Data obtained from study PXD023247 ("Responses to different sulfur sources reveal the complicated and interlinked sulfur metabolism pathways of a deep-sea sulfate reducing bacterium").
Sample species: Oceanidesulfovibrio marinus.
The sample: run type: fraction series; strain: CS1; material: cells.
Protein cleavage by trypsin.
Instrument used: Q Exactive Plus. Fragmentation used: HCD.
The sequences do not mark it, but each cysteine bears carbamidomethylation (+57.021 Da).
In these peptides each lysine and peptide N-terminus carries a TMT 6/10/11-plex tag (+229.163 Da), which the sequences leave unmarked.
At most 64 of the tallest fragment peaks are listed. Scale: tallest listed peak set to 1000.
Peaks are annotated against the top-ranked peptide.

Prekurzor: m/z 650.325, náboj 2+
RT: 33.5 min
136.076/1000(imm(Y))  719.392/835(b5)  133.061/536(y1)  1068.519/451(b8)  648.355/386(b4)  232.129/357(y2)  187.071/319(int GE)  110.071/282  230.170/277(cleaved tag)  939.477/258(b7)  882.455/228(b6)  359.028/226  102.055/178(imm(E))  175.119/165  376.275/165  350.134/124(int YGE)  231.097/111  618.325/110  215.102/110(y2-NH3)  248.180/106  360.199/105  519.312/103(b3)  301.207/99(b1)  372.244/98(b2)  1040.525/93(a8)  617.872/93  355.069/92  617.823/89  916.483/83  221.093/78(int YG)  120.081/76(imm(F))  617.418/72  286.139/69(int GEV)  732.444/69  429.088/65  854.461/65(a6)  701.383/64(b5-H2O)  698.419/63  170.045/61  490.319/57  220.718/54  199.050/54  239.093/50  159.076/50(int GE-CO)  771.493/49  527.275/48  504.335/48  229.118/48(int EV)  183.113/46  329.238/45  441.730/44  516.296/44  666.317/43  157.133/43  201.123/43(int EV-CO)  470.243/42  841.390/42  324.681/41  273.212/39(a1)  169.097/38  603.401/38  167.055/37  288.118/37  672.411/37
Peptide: AAFEAYGEVN 99%
Matched intensity: 67%
Bond coverage: 9 of 9
Specificity: one end was not made by the enzyme
Residues the ladder does not order: none